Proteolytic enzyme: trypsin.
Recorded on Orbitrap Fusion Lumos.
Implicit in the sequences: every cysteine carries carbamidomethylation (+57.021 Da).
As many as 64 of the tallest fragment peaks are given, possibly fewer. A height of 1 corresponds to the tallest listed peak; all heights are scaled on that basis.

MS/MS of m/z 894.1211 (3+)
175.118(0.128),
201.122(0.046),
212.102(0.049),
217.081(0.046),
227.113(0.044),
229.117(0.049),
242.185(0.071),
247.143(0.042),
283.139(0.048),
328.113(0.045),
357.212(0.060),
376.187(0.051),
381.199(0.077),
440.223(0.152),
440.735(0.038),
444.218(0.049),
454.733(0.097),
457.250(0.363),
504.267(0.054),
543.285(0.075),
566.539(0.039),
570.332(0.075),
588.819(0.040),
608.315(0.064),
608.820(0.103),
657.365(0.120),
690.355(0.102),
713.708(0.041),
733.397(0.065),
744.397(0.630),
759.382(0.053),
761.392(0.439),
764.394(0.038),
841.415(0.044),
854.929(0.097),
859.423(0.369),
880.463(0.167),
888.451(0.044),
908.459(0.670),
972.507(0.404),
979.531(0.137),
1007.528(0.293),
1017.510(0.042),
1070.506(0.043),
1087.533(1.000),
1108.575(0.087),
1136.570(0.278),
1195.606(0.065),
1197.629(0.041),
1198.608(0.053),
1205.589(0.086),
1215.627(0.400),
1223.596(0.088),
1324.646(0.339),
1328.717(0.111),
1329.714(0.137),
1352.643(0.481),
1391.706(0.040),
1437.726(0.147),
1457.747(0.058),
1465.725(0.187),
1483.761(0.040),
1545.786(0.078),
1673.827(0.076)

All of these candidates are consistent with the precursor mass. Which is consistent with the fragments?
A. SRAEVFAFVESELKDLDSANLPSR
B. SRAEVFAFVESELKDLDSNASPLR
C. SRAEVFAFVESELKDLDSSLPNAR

C, peptide SRAEVFAFVESELKDLDSSLPNAR. Ion types: b and y; matched: 25 for A, 25 for B and 27 for C.

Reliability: 99%
Peak assignments:
ion	m/z
y1	175.118
SL internal	201.122
PN internal	212.102
ES internal	217.081
b2-NH3	227.113
EV internal	229.117
LK internal	242.185
VF internal	247.143
PNA internal	283.139
LKD internal	357.212
EVF internal	376.187
b7++	381.199
y4-NH3	440.223
b4	444.218
b8++	454.733
y4	457.250
b9++	504.267
b5	543.285
y5	570.332
y11++	608.315
y6	657.365
b6	690.355
a7	733.397
y7	744.397
b7	761.392
y8-H2O	841.415
b15++	854.929
y8	859.423
a8	880.463
prec-NH3+++	888.451
b8	908.459
y9	972.507
a9	979.531
b9	1007.528
y10-NH3	1070.506
y10	1087.533
a10	1108.575
b10	1136.570
a11	1195.606
y11-NH3	1198.608
b11-H2O	1205.589
y11	1215.627
b11	1223.596
a12	1324.646
y12	1328.717
y12 isotope	1329.714
b12	1352.643
a13	1437.726
y13	1457.747
b13	1465.725
y15	1673.827